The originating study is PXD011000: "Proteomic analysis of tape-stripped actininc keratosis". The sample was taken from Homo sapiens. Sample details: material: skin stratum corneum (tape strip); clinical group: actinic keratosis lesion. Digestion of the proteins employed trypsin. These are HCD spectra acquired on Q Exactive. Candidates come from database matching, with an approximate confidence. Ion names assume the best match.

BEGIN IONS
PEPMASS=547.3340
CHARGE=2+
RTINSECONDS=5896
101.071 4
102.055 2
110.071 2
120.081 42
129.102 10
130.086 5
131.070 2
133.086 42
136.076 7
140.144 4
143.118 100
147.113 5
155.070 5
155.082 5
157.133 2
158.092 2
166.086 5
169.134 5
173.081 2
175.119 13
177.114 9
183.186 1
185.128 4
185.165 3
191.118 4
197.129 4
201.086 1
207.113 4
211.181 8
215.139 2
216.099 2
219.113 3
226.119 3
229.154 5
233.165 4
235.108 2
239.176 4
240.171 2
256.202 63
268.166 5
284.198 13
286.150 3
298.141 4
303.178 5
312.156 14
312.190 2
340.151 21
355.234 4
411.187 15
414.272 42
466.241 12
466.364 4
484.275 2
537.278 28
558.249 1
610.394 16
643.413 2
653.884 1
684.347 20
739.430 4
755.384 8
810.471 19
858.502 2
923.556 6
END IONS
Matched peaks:
y1 +K	147.113
y4 +PGI	414.272
y6 +PV	610.394
y7 +E	739.430
y8 +A	810.471
y9 +L	923.556
b2 +(cam)-LL	284.198
b3 +A	355.234
b4 +E	484.275
y1-H2O	129.102
y1-NH3	130.086
a1	143.118
a2	256.202
internal PG	155.082
internal LA-CO	157.133
internal PV-CO	169.134
internal LA	185.128
internal PV	197.129
internal AE	201.086
internal PGI	268.166
internal AEP	298.141
E immonium	102.055
Call: (cam)-LLAEPVPGIK - strong
Mods: carbamidomethylation on the N-terminus
Chemical formula: C51H88N12O14
Calculated mass: 1092.6543 Da
Backbone bonds with an ion: 6 of 9
Precursor neutral mass: 1092.653 Da
Order not fixed by the main ion series: P5-V6, P7-I9